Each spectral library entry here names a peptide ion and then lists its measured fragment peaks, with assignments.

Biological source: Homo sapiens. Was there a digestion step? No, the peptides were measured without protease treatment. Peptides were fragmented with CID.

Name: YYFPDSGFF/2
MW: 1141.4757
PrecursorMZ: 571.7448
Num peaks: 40
178.243 18
327.134 18 b2
367.078 40
368.081 61
369.073 29
404.280 67
413.232 24
431.241 90
449.252 23
452.243 12
453.245 36
474.202 60 b3
492.209 25
501.183 20
505.786 26
506.739 14
511.207 100
519.318 16
523.269 40
529.217 95
535.323 34
536.239 30
537.292 18
537.332 36
549.237 17
553.291 16
553.333 59
554.250 96
605.330 15
651.318 20
669.288 75 y6
672.365 13
691.348 16
773.320 13 b6
842.374 12
848.437 13
906.435 34
976.497 21
977.404 75 b8
1011.507 12
Assignment confidence: 99%

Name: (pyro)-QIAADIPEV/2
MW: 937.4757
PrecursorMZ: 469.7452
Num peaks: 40
151.125 5
151.136 12
178.249 5
197.128 7 a2
225.123 3 b2
227.102 5 int(PE)
229.119 6 y2-H2O
232.130 3
258.109 6 int(AAD)
268.165 3 a3
296.161 18 b3
326.171 5 y3-H2O
339.202 7 a4
340.186 4 int(IPE)
344.182 81 y3
367.197 37 b4
411.072 3
411.205 3
413.205 9
423.204 3
426.337 3
439.256 3 y4-H2O
451.193 3
451.232 3
451.268 9
452.182 3
452.223 4
452.253 4
453.306 3
482.225 37 b5
487.124 4
554.282 5 y5-H2O
567.312 6 a6
572.293 38 y5
595.309 100 b6
613.342 3
643.331 15 y6
692.363 3 b7
714.367 15 y7
821.404 18 b8
Assignment confidence: 99%

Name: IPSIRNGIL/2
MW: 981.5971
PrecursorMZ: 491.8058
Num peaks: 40
151.130 2
178.243 2
183.149 2 a2
211.144 5 b2
228.134 1
285.155 2 int(NGI)
299.172 1
301.141 2
343.198 1
355.718 3
360.710 1 b7-H2O++
361.206 1 b7-NH3++
369.716 6 b7++
377.732 2 y7-H2O++
386.737 1 y7++
412.260 13
417.254 4 b8-H2O++
417.749 3 b8-NH3++
425.751 2
426.259 16 b8++
433.747 1
435.264 100 y8++
448.273 2
454.277 2 int(PSIR)
474.260 9
567.361 3 b5
570.360 3
572.351 5 y5
623.364 2
639.401 2
641.371 2
657.394 3
683.443 2
685.438 3 y6
738.426 9 b7
754.465 4
772.468 23 y7
779.455 1
851.511 6 b8
869.521 12 y8
Assignment confidence: 99%

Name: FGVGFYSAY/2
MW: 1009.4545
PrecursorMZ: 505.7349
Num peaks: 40
165.055 7
182.081 27 y1
215.139 7
227.175 10
233.092 8
253.118 35 y2
279.170 100
304.129 34
322.140 10 y3-H2O
329.222 11
340.150 27 y3
346.234 8
373.244 7
374.244 37
406.215 8
409.187 13
417.271 9
430.733 10
439.747 14
442.296 9
446.716 7
460.306 23
463.234 11
480.261 38 a5
485.203 15 y4-H2O
487.360 7
508.256 30 b5
592.298 7
593.300 9
634.288 11
637.320 10
655.331 7
656.275 8
664.337 15
671.320 43 b6
758.351 12 b7
811.376 8 b8-H2O
829.389 49 b8
860.458 8
878.471 24
Assignment confidence: 99%